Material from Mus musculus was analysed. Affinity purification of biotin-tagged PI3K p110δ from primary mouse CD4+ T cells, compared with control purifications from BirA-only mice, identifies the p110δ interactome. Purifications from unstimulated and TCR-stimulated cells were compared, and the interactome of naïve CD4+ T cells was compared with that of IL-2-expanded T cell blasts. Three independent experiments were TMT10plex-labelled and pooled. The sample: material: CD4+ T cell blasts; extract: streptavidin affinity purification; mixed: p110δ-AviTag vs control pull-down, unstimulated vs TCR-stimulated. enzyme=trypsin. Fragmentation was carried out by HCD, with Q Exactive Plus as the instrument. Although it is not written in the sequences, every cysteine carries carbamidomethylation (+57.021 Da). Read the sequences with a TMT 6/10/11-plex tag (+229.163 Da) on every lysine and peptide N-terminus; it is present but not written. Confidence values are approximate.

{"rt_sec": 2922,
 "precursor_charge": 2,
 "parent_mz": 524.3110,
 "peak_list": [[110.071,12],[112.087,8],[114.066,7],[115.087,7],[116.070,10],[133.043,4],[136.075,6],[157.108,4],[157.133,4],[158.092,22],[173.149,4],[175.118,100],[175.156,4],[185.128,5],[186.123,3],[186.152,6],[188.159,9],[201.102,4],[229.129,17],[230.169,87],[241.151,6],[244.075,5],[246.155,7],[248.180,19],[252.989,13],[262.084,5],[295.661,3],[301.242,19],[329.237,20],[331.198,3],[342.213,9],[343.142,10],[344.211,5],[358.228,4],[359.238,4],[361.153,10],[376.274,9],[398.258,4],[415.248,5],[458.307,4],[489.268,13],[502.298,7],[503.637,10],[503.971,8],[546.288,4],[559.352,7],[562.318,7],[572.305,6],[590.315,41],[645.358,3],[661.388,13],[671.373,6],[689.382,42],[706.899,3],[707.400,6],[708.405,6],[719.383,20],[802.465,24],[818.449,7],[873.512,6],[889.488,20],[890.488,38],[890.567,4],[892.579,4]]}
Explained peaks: 112.087 imm R-NH3, 133.043 imm C(cam), 157.108 y1-H2O, 157.133 internal-LA-CO, 158.092 y1-NH3, 175.118 y1, 185.128 internal-LA, 229.129 y2-NH3, 230.169 whole tag, 244.075 internal-CT-H2O, 246.155 y2, 262.084 internal-CT, 301.242 a1, 329.237 b1, 342.213 y3-NH3, 343.142 internal-CTV-H2O, 359.238 y3, 361.153 internal-CTV, 458.307 y4, 489.268 b2, 559.352 y5, 562.318 a3, 572.305 b3-H2O, 590.315 b3, 661.388 a4, 671.373 b4-H2O, 689.382 b4, 719.383 y6, 802.465 b5
Likeliest peptide: VCTVLAR (0.99)
Mods: only the fixed ones; Chemical formula: C42[13C]4H83N12[15N]O12S; Error: -3.3 ppm; Bonds covered: 6 of 6; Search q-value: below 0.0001; Organism: Mus musculus; Order not shown by the fragments: none